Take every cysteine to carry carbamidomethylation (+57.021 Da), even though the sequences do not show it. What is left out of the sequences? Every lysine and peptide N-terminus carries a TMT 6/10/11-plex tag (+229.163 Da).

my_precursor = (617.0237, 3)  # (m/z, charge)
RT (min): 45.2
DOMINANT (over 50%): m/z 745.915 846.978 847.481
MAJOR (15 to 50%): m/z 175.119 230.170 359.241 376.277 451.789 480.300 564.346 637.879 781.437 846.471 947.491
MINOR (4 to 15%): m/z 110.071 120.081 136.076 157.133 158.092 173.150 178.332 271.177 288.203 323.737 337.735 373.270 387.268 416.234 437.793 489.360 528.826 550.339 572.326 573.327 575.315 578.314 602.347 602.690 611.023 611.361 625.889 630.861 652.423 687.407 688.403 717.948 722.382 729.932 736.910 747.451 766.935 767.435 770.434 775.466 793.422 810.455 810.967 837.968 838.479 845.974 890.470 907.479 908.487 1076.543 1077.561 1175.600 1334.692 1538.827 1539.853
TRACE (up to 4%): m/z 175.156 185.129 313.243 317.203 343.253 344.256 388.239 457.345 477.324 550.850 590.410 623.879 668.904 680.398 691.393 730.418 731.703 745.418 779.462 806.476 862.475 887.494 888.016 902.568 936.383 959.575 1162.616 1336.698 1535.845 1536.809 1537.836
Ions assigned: y_1 +R = 175.119, y_2 +I = 288.203, y_3 +A = 359.241, y_5 +TD = 575.315, y_6 +F = 722.382, y_7 +A = 793.422, y_8 +P = 890.470, y_9 +G = 947.491, y_10 +E = 1076.543, y_11 +V = 1175.600, y_12++ +K = 766.935, b_1 +S = 317.203, b_2++ +K = 337.735, b_3++ +V = 387.268, b_4 +E = 902.568, b_4++ = 451.789, b_5++ +G = 480.300, b_6++ +P = 528.826, b_7++ +A = 564.346, b_8++ +F = 637.879, b_9++ +T = 688.403, b_10++ +D = 745.915, b_11++ +A = 781.437, b_12++ +I = 837.968, y_1-NH3 = 158.092, y_2-NH3 = 271.177, b_10-H2O++ = 736.910, parent-H2O+++ = 611.023, int. AI-CO = 157.133, int. AI = 185.129, immonium F = 120.081, tag ion = 230.170, parent-H2O+++ isotope = 611.361, y_12++ isotope = 767.435
Peptide matches: {"SKVEGPAFTDAIR": "99%"}
Modified residues: only the fixed ones
Elemental formula: C77[13C]8H139N19[15N]2O24
Monoisotopic mass: 1848.0511 Da
Error: -1.0 ppm
Matched intensity: 47%
Backbone bonds with an ion: 12 of 12
Protein: Protein Niban 2 (NIBAN2, Q96TA1)
Location: 202-214
Species: Homo sapiens
Precursor neutral mass: 1848.049 Da
Termini: one end was not made by the enzyme
Order not fixed by the main ion series: none

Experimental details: Taxonomy: Homo sapiens. The sample: material: cultured cells. The proteins underwent trypsin digestion. Mass spectrometer: Orbitrap Fusion Lumos. Fragmentation method: HCD.